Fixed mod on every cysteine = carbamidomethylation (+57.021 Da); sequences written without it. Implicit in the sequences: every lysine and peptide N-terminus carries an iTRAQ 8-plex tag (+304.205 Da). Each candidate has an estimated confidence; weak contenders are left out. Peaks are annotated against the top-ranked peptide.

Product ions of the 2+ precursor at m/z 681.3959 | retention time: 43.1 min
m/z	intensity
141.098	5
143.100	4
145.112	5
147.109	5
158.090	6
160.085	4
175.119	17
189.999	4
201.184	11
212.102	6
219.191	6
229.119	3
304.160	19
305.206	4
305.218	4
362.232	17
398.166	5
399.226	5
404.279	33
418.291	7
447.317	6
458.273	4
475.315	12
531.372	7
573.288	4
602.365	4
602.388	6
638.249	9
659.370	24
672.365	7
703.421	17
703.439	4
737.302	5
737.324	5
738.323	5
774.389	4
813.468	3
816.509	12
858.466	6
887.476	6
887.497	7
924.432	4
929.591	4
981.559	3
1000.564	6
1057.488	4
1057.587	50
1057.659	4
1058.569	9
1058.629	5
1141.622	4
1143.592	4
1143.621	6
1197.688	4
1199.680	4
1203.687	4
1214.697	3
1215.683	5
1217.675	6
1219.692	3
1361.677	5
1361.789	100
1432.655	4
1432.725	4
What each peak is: y1 +R (175.12), y2 +E (304.16), y5 +LIE (659.37), y6 +D (774.39), y7 +I (887.48), y8 +I (1000.56), b1 +G (362.23), b2 +I (475.32), b4 +ID (703.42), b5 +L (816.51), b6 +I (929.59), b7 +E (1058.63), y1-NH3 (158.09), a2 (447.32), parent (1361.79)
Interpretation: GIIDLIEER
Probability correct: 0.99
Runners-up: none
Modifications: only the fixed ones | Elemental formula: C53[13C]7H104N15[15N]O19 | Precursor mass error: -7.1 ppm | Share of listed intensity explained: 45% | Protein: Elongation factor G, mitochondrial (Gfm1, Q8K0D5) | Location: 214-222 | Species: Mus musculus | Precursor neutral mass: 1360.777 Da

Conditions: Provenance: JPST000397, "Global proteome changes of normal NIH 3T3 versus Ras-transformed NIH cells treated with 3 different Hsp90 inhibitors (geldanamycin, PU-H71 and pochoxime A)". The sample comes from Mus musculus. Experimental condition: material: cultured fibroblast cells; time: 24 h treatment; medium: DMEM with 10% fetal bovine serum; mixed in run: normal NIH-3T3 and Ras-transformed NIH-3T3 cells treated with vehicle (DMSO), geldanamycin, PU-H71 or pochoxime A. Proteins were digested with trypsin. The peptides were measured on TripleTOF 5600.